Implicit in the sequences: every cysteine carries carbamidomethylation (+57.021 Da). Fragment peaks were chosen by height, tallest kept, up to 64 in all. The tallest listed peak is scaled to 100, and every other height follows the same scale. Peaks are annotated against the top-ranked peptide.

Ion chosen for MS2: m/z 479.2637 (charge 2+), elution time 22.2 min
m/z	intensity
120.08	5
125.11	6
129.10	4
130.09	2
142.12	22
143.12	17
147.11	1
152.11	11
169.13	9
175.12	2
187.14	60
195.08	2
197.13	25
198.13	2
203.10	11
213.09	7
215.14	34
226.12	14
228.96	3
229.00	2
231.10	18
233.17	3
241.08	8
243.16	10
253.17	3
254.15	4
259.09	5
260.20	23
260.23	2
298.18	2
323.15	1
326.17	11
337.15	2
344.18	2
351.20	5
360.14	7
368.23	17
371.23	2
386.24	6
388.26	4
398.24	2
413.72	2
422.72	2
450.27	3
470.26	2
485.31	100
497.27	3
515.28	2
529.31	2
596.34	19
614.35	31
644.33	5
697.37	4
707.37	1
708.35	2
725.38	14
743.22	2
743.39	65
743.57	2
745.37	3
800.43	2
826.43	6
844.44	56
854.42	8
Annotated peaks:
y2 +K[Methyl]V 260.20
y3 +Q 388.26
y4 +P 485.31
y4 2+ 243.16
y5 +E 614.35
y6 +E 743.39
y7 +T 844.44
y7 2+ 422.72
b2 +LT 215.14
b3 +E 344.18
y3-NH3 371.23
y5-H2O 596.34
y6-H2O 725.38
y7-H2O 826.43
y7-H2O 2+ 413.72
b2-H2O 197.13
b3-H2O 326.17
a2 187.14
prec-H2O 2+ 470.26
internal-TE-CO 203.10
internal-TE-H2O 213.09
internal-PQ 226.12
internal-TE 231.10
internal-EE-H2O 241.08
internal-EE 259.09
internal-TEE 360.14
internal-PQK[Methyl] 368.23
internal-EPQK[Methyl] 497.27
Candidate peptides:
  LTEEPQK[Methyl]V (strong, 90%)
PTMs: methylation on K7
Calculated mass: 956.5179 Da
Error: -5.2 ppm
Share of listed intensity explained: 78%
Backbone bonds with an ion: 6 of 7

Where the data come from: Conditions of this sample: organism: Metallosphaera javensis; material: whole cells; treatment: none (host monoculture). Protease for the digest: trypsin. These are HCD spectra acquired on Orbitrap Exploris 480.